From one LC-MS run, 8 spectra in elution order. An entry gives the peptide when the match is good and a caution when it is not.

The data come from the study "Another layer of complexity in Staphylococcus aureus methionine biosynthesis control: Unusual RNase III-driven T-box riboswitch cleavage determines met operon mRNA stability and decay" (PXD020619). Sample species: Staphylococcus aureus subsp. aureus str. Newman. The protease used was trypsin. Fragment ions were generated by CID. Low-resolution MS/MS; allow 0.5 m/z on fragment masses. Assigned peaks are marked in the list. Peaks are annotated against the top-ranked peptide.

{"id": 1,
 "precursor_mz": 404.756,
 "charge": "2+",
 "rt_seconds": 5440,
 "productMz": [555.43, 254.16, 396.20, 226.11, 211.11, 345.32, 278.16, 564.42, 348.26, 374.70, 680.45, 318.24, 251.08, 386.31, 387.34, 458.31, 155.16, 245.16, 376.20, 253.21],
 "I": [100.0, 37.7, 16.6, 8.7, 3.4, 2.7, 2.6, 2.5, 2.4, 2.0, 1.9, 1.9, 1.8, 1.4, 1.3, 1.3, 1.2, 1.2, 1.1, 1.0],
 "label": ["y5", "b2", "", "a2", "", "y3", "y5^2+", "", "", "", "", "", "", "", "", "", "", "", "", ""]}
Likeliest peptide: [Delta:H(2)C(2)]-INPIGLR
Chance of being right: 0.75
Other possibilities: anything else (0.25)

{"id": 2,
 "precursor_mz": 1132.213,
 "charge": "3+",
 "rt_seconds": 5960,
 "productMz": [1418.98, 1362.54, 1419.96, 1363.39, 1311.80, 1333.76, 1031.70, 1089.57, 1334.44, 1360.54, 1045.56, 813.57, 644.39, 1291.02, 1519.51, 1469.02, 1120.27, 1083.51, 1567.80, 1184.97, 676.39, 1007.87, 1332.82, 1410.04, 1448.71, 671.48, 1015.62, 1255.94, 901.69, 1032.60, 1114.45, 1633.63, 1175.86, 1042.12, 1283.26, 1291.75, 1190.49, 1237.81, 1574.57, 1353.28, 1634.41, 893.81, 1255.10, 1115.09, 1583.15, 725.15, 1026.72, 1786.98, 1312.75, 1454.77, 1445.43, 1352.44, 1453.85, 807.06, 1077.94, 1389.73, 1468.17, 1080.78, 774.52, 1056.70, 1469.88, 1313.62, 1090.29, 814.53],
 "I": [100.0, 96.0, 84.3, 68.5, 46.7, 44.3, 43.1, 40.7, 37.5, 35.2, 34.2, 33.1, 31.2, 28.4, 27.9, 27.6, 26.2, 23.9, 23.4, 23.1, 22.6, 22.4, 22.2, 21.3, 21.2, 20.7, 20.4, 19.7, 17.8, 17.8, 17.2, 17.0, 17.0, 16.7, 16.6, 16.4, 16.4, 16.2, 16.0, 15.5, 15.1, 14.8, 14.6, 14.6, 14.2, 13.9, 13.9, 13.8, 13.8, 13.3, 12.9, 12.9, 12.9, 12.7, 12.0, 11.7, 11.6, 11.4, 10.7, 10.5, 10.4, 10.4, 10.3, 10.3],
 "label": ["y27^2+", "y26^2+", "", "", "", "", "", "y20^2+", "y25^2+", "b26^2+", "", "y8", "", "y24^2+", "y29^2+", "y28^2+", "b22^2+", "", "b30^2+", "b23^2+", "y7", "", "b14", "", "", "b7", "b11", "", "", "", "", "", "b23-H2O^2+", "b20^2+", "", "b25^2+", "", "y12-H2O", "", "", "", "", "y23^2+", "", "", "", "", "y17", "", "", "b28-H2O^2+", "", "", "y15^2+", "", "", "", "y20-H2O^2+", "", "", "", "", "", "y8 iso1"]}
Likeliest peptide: KTGATVIGSAEMADYLSSYHGVEN[Deamidated]VHGMNIGGK
Chance of being right: 0.35
Other possibilities: KTGATVIGSAEMADYLSSYHGVENVHGMNIGGK as its M+1 isotope (0.05); anything else (0.60)
Either deamidation, or the instrument picked a heavier isotope.

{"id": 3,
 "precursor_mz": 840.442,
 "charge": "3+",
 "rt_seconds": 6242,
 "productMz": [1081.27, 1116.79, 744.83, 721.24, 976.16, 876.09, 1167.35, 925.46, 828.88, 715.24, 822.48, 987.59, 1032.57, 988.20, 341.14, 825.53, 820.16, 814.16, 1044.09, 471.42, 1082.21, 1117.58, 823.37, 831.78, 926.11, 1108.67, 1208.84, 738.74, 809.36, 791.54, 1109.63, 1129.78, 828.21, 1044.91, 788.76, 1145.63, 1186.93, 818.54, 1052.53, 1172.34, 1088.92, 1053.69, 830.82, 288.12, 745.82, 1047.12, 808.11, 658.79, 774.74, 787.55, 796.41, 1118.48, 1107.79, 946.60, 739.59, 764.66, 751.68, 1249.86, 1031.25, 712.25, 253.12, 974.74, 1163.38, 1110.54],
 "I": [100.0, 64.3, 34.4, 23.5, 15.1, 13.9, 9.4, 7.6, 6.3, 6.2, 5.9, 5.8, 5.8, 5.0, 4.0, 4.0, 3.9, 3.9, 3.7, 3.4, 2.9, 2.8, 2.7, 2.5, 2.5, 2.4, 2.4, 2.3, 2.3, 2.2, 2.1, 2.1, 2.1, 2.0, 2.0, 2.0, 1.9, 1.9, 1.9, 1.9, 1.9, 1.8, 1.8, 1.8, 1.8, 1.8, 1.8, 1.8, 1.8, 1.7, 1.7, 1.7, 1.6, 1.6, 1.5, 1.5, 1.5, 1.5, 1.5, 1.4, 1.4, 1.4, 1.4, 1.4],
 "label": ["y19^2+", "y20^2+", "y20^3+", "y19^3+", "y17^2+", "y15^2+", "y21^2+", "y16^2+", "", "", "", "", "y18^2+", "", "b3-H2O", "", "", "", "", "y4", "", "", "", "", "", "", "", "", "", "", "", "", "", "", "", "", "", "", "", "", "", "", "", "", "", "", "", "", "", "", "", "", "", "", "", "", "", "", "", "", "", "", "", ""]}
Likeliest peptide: WTAPLTVDETVYAQSLTD[Carbamidomethyl]KPVK
Chance of being right: 0.30
Other possibilities: WTAPLTVDE[Carbamidomethyl]TVYAQSLTDKPVK (0.25); WTAPLTVD[Carbamidomethyl]ETVYAQSLTDKPVK (0.10); anything else (0.35)
Too few site-determining ions to place the modification firmly.

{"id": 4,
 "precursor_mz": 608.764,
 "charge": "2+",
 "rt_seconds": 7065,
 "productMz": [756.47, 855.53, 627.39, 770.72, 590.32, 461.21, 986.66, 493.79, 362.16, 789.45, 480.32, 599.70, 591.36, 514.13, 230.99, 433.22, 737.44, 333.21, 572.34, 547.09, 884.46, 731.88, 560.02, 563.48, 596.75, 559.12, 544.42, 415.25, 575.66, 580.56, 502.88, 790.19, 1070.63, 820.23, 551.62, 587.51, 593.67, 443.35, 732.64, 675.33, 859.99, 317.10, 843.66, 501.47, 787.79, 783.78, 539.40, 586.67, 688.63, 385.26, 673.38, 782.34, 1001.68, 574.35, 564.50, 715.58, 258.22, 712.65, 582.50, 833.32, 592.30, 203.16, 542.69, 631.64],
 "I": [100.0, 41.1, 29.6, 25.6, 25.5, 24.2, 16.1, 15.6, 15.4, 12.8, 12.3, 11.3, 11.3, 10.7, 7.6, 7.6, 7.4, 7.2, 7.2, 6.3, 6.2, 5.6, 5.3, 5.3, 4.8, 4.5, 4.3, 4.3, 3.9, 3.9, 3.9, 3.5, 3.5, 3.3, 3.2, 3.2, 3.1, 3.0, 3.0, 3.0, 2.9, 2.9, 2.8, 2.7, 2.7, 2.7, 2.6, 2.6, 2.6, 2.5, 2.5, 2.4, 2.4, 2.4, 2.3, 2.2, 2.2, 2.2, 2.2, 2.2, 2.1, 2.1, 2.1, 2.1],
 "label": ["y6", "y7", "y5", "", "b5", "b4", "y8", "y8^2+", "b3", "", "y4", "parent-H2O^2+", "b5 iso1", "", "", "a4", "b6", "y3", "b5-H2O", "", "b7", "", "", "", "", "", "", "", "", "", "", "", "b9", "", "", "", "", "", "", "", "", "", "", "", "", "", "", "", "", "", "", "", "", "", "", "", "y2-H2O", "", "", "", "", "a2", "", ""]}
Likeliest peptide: N[Deamidated]DMVEFFGEK
Chance of being right: 0.98
Theoretical neutral mass: 1215.5118 Da
Explained intensity: 65%
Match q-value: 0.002

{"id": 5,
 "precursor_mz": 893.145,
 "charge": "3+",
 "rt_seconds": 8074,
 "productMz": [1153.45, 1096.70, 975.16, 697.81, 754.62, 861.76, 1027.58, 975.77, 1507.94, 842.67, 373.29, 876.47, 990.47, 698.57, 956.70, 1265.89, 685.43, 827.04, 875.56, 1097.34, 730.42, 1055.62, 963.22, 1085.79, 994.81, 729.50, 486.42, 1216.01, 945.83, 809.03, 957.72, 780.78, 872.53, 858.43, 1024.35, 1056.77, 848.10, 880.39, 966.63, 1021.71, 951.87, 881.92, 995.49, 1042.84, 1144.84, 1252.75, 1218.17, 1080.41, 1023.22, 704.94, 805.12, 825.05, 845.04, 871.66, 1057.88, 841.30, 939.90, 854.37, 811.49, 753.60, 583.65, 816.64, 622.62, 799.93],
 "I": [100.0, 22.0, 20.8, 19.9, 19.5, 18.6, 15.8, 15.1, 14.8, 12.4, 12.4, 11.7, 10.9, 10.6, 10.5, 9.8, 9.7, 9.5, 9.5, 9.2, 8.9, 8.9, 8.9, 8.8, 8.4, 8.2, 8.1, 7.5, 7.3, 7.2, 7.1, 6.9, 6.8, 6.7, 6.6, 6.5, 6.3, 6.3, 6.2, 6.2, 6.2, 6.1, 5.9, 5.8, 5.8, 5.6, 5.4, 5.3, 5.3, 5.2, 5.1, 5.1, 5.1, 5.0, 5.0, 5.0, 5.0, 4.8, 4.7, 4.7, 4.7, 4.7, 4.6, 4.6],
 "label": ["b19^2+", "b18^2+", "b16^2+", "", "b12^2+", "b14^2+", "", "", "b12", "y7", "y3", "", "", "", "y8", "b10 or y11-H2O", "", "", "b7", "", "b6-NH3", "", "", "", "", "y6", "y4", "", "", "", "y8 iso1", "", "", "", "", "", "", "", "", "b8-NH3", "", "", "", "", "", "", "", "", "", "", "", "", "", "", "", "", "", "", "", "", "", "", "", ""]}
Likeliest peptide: [Carbamidomethyl]-YILGQDKYQVELLTNLDQLPTR
Chance of being right: 0.70
Other possibilities: anything else (0.30)

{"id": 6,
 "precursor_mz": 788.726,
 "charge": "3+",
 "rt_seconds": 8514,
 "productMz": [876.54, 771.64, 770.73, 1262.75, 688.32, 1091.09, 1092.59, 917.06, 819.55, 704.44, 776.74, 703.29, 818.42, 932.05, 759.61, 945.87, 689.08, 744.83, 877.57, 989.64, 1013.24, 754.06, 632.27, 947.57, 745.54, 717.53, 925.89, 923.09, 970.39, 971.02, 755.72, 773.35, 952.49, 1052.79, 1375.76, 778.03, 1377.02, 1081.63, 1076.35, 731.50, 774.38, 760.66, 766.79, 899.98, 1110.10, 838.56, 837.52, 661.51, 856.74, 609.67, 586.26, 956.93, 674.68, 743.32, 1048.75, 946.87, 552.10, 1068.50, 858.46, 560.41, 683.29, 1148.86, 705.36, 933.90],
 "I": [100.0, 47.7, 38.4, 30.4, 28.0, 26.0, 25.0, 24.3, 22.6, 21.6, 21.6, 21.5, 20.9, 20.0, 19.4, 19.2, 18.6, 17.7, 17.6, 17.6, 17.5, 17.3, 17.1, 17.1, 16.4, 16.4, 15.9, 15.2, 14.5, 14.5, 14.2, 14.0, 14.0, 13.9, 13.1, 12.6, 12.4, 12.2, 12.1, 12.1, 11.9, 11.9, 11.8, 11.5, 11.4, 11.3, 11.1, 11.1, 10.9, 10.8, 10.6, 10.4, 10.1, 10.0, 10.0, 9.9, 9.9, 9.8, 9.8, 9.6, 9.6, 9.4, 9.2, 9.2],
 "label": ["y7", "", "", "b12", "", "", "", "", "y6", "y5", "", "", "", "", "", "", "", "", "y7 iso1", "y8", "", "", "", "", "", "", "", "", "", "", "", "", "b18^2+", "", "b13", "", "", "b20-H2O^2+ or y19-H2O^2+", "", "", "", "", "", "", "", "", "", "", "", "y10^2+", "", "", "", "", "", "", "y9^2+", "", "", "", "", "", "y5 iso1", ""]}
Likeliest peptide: ALGFSSDQEIVDLLGDNEYLR[Label:13C(6)15N(4)]
Chance of being right: 0.90
Theoretical neutral mass: 2363.1520 Da
Explained intensity: 25%
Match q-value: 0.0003

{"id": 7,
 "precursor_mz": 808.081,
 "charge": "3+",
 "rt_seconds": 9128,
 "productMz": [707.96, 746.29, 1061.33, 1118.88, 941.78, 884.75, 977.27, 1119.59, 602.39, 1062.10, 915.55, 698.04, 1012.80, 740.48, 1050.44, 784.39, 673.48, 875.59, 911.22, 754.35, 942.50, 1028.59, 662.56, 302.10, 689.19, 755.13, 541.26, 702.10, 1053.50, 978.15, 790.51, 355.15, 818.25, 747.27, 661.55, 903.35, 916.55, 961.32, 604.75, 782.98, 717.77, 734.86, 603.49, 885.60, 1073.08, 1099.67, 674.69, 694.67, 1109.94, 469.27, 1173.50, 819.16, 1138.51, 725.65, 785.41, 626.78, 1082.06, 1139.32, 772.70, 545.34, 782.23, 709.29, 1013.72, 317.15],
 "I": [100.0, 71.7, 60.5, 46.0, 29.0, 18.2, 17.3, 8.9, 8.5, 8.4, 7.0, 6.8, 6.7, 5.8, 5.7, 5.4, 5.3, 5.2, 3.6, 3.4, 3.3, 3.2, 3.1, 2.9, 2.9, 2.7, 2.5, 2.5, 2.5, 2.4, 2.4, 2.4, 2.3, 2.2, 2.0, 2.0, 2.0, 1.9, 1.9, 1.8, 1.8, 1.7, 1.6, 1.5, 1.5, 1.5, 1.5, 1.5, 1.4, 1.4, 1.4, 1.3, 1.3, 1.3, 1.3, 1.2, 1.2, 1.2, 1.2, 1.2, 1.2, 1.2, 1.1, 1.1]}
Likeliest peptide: no reliable match

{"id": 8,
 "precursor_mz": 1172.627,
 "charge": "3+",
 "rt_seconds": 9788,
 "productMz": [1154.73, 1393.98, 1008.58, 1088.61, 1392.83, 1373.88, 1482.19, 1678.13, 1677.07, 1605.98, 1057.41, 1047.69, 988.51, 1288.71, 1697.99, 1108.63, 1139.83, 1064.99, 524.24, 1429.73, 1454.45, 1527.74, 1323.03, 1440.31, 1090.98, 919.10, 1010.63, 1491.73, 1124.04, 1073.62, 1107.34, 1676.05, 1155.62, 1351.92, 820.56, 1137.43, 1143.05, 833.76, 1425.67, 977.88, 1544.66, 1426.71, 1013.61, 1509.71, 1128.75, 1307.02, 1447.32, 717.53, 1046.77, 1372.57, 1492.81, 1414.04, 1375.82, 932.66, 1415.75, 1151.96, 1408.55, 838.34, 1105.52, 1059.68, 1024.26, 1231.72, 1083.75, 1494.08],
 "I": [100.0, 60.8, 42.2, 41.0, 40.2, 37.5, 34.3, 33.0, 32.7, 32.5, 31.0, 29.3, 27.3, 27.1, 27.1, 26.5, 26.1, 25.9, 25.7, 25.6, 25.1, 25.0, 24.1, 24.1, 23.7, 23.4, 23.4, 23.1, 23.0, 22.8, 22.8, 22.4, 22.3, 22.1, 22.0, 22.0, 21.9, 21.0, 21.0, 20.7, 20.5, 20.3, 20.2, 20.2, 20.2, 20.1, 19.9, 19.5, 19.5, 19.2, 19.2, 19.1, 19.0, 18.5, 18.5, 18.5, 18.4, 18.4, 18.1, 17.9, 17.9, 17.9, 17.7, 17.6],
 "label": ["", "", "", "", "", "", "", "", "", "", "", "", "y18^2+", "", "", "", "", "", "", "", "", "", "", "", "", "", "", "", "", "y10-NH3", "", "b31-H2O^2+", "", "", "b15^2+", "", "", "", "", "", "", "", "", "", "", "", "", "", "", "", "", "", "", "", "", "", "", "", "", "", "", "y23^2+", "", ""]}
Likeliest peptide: DIKIMTTLHGTDITVLGYDHSLQGAIKFGIEK as its M+1 isotope
Chance of being right: 0.55
Other possibilities: anything else (0.45)